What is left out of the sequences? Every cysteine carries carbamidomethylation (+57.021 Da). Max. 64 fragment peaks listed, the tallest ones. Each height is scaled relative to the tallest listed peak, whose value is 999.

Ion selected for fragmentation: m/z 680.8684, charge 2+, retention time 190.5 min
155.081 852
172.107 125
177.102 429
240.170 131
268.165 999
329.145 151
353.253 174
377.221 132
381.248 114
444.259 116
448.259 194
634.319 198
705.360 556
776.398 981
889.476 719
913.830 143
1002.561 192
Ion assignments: 377.221 is y3 +MVK, 448.259 is y4 +A, 634.319 is y6 +AD, 705.360 is y7 +A, 776.398 is y8 +A, 889.476 is y9 +L, 1002.561 is y10 +I, 177.102 is a2, 155.081 is int. PG, 268.165 is int. PGI, 329.145 is int. AAAD, 381.248 is int. PGIL
Possible peptides:
* GFPGILAAADAMVK	65%
* GFPAVLAAADAMVK	35%
Another sequence also explains some of the peaks.
Observed mass: 1359.722 Da

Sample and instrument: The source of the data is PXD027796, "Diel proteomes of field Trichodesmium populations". Experimental condition: organism: Trichodesmium; material: colonies of mixed morphology; setting: open ocean surface, subtropical Atlantic; extract: SDS protein extract, tryptic digest. Protein cleavage by trypsin. Mass spectrometer used: Q Exactive HF.